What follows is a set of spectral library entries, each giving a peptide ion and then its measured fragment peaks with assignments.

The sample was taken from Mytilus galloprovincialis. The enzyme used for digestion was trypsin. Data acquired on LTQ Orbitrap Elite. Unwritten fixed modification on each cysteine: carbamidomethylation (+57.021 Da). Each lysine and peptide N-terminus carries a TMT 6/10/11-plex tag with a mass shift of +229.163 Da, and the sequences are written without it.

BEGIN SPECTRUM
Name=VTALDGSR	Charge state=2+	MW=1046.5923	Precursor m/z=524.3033
110.071		3
112.087		3 <immonium R-NH3>
116.071		4
158.092		9 <y1-NH3>
173.092		3
173.150		3
175.119		14 <y1>
175.156		3
188.159		7
229.167		3
230.170		62 <intact tag>
245.125		4 <y2-NH3>
251.248		91
253.242		90
255.249		8
257.255		100
259.262		9
259.274		85
284.135		4
301.243		10 <a1>
302.146		5 <y3-NH3>
303.223		5
318.213		3
319.172		50 <y3>
329.239		11 <b1>
331.217		8
345.196		4
351.312		5
365.238		3
376.275		15
417.172		3 <y4-NH3>
430.287		9 <b2>
458.279		3
473.328		23 <a3>
501.323		21 <b3>
505.317		4
547.284		6 <y5>
614.407		10 <b4>
618.317		4 <y6>
671.323		3
701.366		3
715.453		11
719.368		15 <y7>
729.435		22 <b5>
740.969		3
786.455		9 <b6>
799.658		2
815.193		3
818.433		7
832.861		3
845.493		4
847.455		3
849.434		3
872.447		4
875.457		3
887.531		4
888.537		13
889.469		18
889.541		22
890.470		57
891.545		14
892.478		18
992.538		3
1045.678		7
END SPECTRUM
ID confidence: high